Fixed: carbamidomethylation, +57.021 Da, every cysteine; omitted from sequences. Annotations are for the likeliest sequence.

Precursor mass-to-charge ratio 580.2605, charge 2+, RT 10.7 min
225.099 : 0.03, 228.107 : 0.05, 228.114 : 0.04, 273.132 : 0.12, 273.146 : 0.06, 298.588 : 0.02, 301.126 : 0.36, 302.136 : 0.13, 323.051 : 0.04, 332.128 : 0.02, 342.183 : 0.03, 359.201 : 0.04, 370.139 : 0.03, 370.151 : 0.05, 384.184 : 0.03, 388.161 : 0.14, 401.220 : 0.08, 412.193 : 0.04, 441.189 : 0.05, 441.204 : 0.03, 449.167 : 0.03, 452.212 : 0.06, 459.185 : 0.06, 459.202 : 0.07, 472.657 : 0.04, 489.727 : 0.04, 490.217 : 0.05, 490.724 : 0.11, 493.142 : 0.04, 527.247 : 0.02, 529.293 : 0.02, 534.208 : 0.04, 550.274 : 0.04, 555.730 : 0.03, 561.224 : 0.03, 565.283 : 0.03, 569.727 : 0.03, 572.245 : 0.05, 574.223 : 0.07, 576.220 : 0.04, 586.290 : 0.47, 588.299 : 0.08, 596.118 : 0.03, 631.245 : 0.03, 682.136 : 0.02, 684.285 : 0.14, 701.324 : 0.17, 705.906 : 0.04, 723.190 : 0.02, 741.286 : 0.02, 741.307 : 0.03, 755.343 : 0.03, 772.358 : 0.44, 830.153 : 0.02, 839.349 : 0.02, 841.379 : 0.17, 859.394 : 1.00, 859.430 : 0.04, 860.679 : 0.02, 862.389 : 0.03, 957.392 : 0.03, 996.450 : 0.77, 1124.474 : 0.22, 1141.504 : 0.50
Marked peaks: int HS (225.099); a2 (273.132); b2 (301.126); b3-H2O (370.151); y3-NH3 (384.184); b3 (388.161); y3 (401.220); b4-H2O (441.189); b4 (459.202); y9-H2O^2+ (489.727); y9-NH3^2+ (490.217); b5 (574.223); y5 (586.290); b6 (631.245); y6-NH3 (684.285); y6 (701.324); b7-H2O (741.286); y7-NH3 (755.343); y7 (772.358); y8-H2O (841.379); y8 (859.394); y9 (996.450)
Possible peptides:
* YHSAN[Deamidated]GQPER	99%
Elemental formula: C48H70N16O18 | Mass error: +0.9 ppm | Bond coverage: 7 of 9 | Protein's organism: Caulobacter vibrioides | Precursor neutral mass: 1158.506 Da | Stretches of unproven order: P8-R10

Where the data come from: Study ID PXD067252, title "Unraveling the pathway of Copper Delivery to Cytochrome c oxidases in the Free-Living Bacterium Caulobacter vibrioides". The sample is from Caulobacter vibrioides NA1000. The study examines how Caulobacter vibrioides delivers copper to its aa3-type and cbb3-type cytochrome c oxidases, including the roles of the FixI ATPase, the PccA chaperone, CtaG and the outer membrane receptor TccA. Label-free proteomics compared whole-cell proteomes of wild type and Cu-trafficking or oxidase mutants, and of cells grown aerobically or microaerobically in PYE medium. Experimental condition: strain: NA1000; material: whole cells. Peptides were generated by digestion with trypsin. Data acquired on timsTOF Pro.